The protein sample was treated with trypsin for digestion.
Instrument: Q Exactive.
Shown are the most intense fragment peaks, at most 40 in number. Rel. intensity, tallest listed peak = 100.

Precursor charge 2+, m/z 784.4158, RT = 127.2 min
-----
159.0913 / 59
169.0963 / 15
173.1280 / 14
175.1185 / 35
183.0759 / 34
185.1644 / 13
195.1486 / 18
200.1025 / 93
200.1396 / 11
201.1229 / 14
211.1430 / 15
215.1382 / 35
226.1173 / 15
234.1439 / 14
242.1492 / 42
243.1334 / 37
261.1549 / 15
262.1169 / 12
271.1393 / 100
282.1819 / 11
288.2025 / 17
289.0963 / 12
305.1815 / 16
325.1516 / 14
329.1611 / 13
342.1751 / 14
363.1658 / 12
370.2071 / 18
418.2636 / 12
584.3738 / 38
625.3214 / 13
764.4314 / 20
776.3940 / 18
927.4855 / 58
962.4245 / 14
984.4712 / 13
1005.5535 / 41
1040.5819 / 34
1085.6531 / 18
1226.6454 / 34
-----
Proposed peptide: AQAAWLYAQFIASK (prob. 99%)
Elemental formula: C75H110N18O19 | Precursor error: -1.5 ppm | Intensity explained: 51% | Backbone bonds with an ion: 9 of 13 | Precursor neutral mass: 1566.817 Da | Order not fixed by the main ion series: A1-Q2, A8-F10, S13-K14
Marked peaks: immonium W = 159.0913; b2-NH3 = 183.0759; b2 = 200.1025; y2 = 234.1439; b3 = 271.1393; y3 = 305.1815; b4-NH3 = 325.1516; AAW internal = 329.1611; b4 = 342.1751; YAQ internal = 363.1658; y4 = 418.2636; y7 = 764.4314; y8 = 927.4855; y9 = 1040.5819; y10 = 1226.6454